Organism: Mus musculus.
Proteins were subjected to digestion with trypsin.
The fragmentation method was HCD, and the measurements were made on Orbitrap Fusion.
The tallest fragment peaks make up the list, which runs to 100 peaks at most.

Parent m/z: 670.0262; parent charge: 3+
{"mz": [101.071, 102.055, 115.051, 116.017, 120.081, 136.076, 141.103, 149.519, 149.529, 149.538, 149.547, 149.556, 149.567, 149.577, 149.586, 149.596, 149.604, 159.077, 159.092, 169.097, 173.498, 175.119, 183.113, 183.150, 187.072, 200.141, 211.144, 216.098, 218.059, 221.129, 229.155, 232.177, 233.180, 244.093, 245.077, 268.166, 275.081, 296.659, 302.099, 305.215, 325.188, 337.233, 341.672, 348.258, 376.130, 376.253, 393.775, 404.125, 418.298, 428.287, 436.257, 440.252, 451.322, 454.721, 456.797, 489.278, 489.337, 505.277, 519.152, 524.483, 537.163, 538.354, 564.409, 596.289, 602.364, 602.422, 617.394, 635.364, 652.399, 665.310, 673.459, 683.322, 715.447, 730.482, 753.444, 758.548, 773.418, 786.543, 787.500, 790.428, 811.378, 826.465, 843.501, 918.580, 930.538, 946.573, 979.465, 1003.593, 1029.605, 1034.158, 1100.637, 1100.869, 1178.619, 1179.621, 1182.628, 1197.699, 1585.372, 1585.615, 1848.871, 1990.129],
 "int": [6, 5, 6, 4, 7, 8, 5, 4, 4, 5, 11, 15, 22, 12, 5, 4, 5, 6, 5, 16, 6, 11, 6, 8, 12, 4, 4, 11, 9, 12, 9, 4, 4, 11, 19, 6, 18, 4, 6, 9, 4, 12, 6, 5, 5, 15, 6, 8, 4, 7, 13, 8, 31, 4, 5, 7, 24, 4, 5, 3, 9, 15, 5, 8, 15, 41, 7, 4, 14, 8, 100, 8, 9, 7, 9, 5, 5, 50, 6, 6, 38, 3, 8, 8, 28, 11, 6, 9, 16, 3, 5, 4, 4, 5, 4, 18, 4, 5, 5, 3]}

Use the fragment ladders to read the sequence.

Since the precursor at m/z 670.0262 has charge 3+, its neutral mass is 2007.057 Da.

y series from the C-terminal end, starting value H2O + H+ (19.018):
y1 175.119: +156.101 = R
y? 489.278: +314.159 = a stretch that the mass alone does not identify
y? 602.364: +113.086 = L/I
y? 715.447: +113.083 = L/I
y? 843.501: +128.054 = Q
y? 930.538: +87.037 = S
y? 1029.605: +99.067 = V
y? 1100.637: +71.032 = A
y? 1197.699: +97.062 = P
Beyond the last y ion, up to the whole peptide (MH+): 810.37 = a stretch that the mass alone does not identify

b series, reading in from the N-terminus, initial value a proton (1.007):
b1 436.257: +435.250 = M with the terminal +304.21
b2 596.289: +160.032 = C(+57.02)
b3 683.322: +87.033 = S
b4 811.378: +128.056 = Q
b6 979.465: +168.087 = a gap that may be A + P (this step gives no order)

These steps get as far as [+304.2071]-MC[+57.0215]SQPAVSQLL[gap 314.159]R, leaving the gaps open. Each L may be isoleucine.

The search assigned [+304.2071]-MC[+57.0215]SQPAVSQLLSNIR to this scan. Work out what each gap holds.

314.159 = SNI (calculated 314.159)
Whole peptide: calculated 2007.057 Da, measured 2007.057.

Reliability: high, 99%
Peak annotations: 175.12 is y1, 489.28 is y4, 602.36 is y5, 715.45 is y6, 843.50 is y7, 930.54 is y8, 1029.61 is y9, 1100.64 is y10, 1197.70 is y11, 436.26 is b1, 596.29 is b2, 683.32 is b3, 811.38 is b4, 979.47 is b6, 665.31 is b3-H2O, 101.07 is Q immonium, 305.22 is cleaved tag